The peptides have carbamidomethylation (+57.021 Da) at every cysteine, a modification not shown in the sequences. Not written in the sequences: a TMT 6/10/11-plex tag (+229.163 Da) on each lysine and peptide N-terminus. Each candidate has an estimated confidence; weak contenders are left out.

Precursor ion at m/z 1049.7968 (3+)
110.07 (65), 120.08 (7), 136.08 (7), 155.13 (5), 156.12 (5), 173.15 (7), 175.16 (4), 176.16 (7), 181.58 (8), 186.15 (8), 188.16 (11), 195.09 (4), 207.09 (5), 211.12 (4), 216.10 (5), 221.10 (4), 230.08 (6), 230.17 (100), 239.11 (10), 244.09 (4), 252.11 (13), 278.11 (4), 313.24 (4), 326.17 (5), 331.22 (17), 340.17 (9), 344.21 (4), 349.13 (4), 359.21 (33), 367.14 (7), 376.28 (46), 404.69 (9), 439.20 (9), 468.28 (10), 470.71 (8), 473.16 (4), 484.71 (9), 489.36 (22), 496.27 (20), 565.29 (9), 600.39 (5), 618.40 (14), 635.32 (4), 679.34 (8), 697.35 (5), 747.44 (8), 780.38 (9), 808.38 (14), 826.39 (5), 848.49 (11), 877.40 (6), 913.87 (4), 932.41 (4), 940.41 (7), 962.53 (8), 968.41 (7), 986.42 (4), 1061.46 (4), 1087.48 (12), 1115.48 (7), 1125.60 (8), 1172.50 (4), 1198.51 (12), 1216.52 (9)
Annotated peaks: {"230.17": "whole tag", "110.07": "H immonium", "376.28": "y1", "359.21": "b1", "489.36": "y2", "496.27": "b2", "331.22": "a1", "808.38": "b5-H2O", "618.40": "y3", "252.11": "int HN", "848.49": "y5", "468.28": "a2", "484.71": "b6-H2O²⁺", "565.29": "b3-H2O", "340.17": "b4-H2O²⁺", "404.69": "b5-H2O²⁺", "1216.52": "b8-H3PO4", "962.53": "y6", "1125.60": "y7", "747.44": "y4", "679.34": "b4-H2O", "1115.48": "b7-H2O", "136.08": "Y immonium", "968.41": "b6-H2O", "367.14": "int HND", "120.08": "F immonium", "230.08": "int ND", "216.10": "int NT", "600.39": "y3-H2O", "826.39": "b5", "697.35": "b4", "244.09": "int NE", "473.16": "int NDNE", "278.11": "int YN", "986.42": "b6"}
First choice: EHSNECFT[+79.9663]HNDNEVYNTEELK (50%); alternatively EHS[+79.9663]NECFTHNDNEVYNTEELK (45%)
These differ only in where the modification sits.
Precursor neutral mass: 3146.369 Da

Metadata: organism=Plasmodium falciparum 3D7. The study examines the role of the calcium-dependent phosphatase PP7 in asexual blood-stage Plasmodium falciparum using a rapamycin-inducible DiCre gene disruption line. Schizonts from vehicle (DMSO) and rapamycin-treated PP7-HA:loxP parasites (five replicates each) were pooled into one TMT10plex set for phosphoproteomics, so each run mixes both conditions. Saponin-lysed schizont pellets, urea lysis, LysC/trypsin digestion, TMT10plex labelling and pooling, SMOAC (TiO2 then Fe-NTA) phosphopeptide enrichment, basic reversed-phase fractionation; Orbitrap Eclipse with HCD MS2 or SPS-MS3 acquisition. Experimental condition: strain: 3D7 DiCre PP7-HA:loxP; material: schizonts (saponin-lysed parasite pellet); medium: RPMI 1640 with Albumax II in human erythrocytes; extract: SMOAC phosphopeptide enrichment, basic reversed-phase fractionation; tmt channels: vehicle (DMSO) vs rapamycin-induced PP7 disruption, 5 each; fraction: fraction 4. Protein digestion was performed with trypsin. MS instrument: Orbitrap Eclipse | fragmentation: HCD.